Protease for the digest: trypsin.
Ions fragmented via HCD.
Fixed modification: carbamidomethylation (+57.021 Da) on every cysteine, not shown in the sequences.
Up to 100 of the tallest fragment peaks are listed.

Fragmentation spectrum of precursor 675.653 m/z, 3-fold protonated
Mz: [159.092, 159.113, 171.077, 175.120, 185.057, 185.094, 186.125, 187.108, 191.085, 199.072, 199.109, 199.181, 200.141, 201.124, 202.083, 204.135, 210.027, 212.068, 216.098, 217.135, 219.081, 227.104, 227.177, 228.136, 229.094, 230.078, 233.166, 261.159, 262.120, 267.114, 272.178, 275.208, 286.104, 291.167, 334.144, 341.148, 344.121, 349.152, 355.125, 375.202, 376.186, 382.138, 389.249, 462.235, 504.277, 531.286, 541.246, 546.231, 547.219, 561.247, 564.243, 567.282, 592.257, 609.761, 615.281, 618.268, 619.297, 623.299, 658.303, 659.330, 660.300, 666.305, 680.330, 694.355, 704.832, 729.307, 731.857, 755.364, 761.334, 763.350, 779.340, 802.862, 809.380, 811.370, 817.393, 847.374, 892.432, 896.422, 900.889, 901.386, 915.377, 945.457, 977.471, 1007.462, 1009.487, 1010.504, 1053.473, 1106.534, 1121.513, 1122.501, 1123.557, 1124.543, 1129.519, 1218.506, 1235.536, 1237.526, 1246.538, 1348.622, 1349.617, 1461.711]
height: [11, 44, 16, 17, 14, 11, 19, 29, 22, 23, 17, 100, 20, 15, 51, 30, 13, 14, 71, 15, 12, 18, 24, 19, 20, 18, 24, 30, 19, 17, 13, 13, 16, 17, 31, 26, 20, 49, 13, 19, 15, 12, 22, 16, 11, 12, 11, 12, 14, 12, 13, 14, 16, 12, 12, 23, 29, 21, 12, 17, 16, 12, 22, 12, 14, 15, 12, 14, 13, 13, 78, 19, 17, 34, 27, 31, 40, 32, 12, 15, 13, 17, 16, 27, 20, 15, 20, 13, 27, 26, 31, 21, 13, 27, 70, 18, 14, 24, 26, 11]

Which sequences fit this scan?
1. TNSNFLINNDICDDNKK: 0.99

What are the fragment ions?
m/z 779.340: y6
m/z 216.098: b2
m/z 1235.536: y10
m/z 349.152: int(SNF)
m/z 892.432: y7
m/z 896.422: y15-H2O++
m/z 619.297: y5
m/z 1007.462: y8
m/z 1218.506: y10-NH3
m/z 1349.617: y11 13C
m/z 1348.622: y11
m/z 199.072: b2-NH3
m/z 618.268: y10++
m/z 389.249: y3
m/z 344.121: int(NND)
m/z 375.202: int(NFL)
m/z 462.235: int(SNFL)
m/z 286.104: b3-NH3
m/z 660.300: b6-NH3
m/z 547.219: b5-NH3
m/z 761.334: y6-H2O
m/z 275.208: y2
m/z 564.243: b5
m/z 609.761: y10-NH3++
m/z 546.231: b5-H2O
m/z 666.305: y11-NH3++
m/z 561.247: y9++
m/z 504.277: y4
m/z 1461.711: y12

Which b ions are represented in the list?
b2 and b5.

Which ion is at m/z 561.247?
For m/z 561.247, the assignment is y9++: the last 9 residues (NDICDDNKK), charge 2+.

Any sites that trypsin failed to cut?
1; cleavage was missed after K16.

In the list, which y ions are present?
y2, y3, y4, y5, y6, y7, y8, y9, y10, y11 and y12.